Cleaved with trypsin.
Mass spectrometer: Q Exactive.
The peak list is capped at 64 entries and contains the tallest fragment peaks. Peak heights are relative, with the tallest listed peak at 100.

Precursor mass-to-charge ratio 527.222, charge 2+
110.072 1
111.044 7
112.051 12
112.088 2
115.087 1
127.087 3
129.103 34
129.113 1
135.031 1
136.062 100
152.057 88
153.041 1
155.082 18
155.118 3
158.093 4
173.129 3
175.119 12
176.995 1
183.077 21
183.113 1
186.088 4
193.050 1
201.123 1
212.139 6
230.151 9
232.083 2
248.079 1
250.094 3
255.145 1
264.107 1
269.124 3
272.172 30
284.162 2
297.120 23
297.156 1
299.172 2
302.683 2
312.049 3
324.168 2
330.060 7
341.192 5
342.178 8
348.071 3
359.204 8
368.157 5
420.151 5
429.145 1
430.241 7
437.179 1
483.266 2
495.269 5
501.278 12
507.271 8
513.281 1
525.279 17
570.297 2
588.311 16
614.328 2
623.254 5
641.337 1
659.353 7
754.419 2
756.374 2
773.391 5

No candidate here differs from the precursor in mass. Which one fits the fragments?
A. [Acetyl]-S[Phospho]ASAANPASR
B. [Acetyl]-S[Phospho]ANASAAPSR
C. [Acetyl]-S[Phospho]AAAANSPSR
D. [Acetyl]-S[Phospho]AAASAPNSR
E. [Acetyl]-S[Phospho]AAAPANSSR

Option B: [Acetyl]-S[Phospho]ANASAAPSR. Match counts for b and y ions: 3 for A, 7 for B, 3 for C, 2 for D and 2 for E.

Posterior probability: 98%
Assignments: {"112.088": "imm R-NH3", "129.113": "imm R", "158.093": "y1-NH3", "175.119": "y1", "183.077": "b2-H3PO4", "297.120": "b3-H3PO4", "341.192": "y3-H2O", "342.178": "y3-NH3", "359.204": "y3", "368.157": "b4-H3PO4", "430.241": "y4", "483.266": "y5-H2O", "501.278": "y5", "570.297": "y6-H2O", "588.311": "y6", "641.337": "y7-H2O", "659.353": "y7", "773.391": "y8"}